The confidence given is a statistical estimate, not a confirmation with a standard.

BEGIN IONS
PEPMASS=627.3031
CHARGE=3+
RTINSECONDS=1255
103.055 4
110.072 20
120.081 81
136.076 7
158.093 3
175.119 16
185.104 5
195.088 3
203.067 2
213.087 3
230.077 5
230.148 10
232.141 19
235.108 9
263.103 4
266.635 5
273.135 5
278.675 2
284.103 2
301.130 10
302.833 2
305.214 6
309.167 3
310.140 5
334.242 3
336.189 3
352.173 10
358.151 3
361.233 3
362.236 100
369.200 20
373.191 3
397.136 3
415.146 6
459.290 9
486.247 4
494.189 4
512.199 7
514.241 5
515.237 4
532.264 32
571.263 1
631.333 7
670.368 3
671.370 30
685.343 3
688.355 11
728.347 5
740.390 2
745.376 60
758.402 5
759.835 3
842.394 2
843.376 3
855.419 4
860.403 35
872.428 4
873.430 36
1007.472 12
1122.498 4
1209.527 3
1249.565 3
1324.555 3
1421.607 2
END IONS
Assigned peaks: 110.072 [Imm-H], 120.081 [Imm-F], 136.076 [Imm-Y], 158.093 [y1-NH3], 175.119 [y1], 185.104 [y3++], 195.088 [int(HG)], 203.067 [int(DS)], 213.087 [int(PD)], 230.077 [int(DGG)], 232.141 [y2], 235.108 [int(DF-CO)], 263.103 [int(DF)], 266.635 [y4++], 273.135 [int(YH-CO)], 301.130 [int(YH)], 305.214 [whole tag], 310.140 [int(PPD)], 334.242 [a1], 352.173 [y3-NH3], 358.151 [int(YHG)], 362.236 [b1], 369.200 [y3], 373.191 [y7++], 415.146 [int(PDSD)], 459.290 [b2], 512.199 [int(PPDSD)], 515.237 [y4-NH3], 532.264 [y4], 631.333 [y5], 671.370 [b4], 688.355 [y6], 728.347 [y7-NH3], 740.390 [b5-H2O], 745.376 [y7], 758.402 [b5], 759.835 [y14++], 842.394 [y8-H2O], 843.376 [y8-NH3], 855.419 [b6-H2O], 860.403 [y8], 873.430 [b6], 1007.472 [y9], 1122.498 [y10], 1209.527 [y11], 1249.565 [b10], 1324.555 [y12], 1421.607 [y13]
Top hit: [TMTpro]-GPPDSDFDGGVYHGR, 99%
Elemental formula: C76[13C]7H119N21[15N]2O27
Theoretical neutral mass: 1878.8821 Da
Error: +2.8 ppm
Matched intensity: 92%
Bonds covered: 14 of 14
Observed mass: 1878.887 Da
Stretches of unproven order: none

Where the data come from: Material from Mus musculus was analysed. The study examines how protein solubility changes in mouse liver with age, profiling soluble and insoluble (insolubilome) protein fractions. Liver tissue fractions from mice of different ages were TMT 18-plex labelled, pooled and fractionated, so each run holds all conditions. The sample was digested using trypsin. The measurements used Orbitrap Exploris 480 as the mass spectrometer and HCD for fragmentation.